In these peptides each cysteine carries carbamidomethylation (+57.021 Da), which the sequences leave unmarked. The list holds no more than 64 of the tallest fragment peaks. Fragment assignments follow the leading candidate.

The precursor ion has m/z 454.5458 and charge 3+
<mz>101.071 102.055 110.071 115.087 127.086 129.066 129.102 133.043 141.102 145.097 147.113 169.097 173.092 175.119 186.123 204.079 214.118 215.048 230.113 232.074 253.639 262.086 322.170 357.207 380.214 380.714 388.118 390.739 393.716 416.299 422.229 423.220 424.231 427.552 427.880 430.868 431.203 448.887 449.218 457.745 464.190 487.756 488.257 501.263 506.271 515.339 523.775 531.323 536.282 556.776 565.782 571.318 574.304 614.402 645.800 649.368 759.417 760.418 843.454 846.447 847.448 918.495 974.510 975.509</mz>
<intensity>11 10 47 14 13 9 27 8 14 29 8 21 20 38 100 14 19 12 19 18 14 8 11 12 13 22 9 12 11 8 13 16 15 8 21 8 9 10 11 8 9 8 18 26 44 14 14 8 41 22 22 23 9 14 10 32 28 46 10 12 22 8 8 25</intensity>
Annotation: 175.119 = y1 +R | 536.282 = y4 +FVD | 649.368 = y5 +I | 393.716 = y6++ +H | 843.454 = y7 +G | 422.229 = y7++ | 457.745 = y8++ +A | 501.263 = y9++ +S | 565.782 = y10++ +E | 645.800 = y11++ +C | 430.868 = y11+++ | 232.074 = b2 +AC | 556.776 = y10-H2O++ | 204.079 = a2 | 102.055 = immonium E | 110.071 = immonium H | 133.043 = immonium C(cam) | 431.203 = y11+++ M+1
Possible peptides:
1. ACESAGHIFVDR, probability 99%
Mods: only the fixed ones
Chemical formula: C57H88N18O19S
Matched intensity: 30%
Bonds covered: 9 of 11
Order not shown by the fragments: F9-D11
Looks chimeric with: NVTAGASPMDIKR (3+, m/z 453.91): 214.118 = b2 | 416.299 = y3 | 531.323 = y4 | 759.417 = y6 | 846.447 = y7 | 974.510 = y9

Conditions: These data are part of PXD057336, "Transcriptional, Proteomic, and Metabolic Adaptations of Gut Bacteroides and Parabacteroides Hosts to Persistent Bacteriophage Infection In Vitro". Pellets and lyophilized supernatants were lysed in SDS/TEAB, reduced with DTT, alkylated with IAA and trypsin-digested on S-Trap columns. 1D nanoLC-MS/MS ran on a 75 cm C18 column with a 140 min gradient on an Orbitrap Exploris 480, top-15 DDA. The proteins were cleaved with trypsin. The measurements used Orbitrap Exploris 480 as the mass spectrometer and HCD for fragmentation.